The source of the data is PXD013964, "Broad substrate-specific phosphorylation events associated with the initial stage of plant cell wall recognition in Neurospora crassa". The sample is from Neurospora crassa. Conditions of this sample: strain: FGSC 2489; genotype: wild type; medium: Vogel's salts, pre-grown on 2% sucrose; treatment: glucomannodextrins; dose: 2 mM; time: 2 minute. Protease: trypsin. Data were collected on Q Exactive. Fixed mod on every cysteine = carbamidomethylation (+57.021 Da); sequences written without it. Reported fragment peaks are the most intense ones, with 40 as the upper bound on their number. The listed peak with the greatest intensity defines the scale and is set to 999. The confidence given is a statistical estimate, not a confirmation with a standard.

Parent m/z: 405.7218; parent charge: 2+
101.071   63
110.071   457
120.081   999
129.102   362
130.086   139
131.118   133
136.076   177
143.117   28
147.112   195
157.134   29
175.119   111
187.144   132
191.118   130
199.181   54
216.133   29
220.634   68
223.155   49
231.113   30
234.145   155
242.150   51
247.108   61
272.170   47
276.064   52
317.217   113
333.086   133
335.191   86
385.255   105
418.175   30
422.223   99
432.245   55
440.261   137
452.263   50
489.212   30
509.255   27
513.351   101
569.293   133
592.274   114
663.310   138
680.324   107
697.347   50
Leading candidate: IQFSTSK [high]
Modified residues: none
Theoretical neutral mass: 809.4283 Da
Precursor mass error: +0.9 ppm
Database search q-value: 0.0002
Protein: ATP-dependent RNA helicase fal-1 (fal-1, Q9P735)
Taxon: Neurospora crassa
Observed mass: 809.429 Da
Order not shown by the fragments: none
Ion assignments:
  101.07 immonium Q
  120.08 immonium F
  129.10 y1-18
  130.09 y1-17
  147.11 y1
  216.13 y2-18
  234.15 y2
  242.15 b2
  335.19 y3
  422.22 y4
  569.29 y5
  680.32 y6-17
  697.35 y6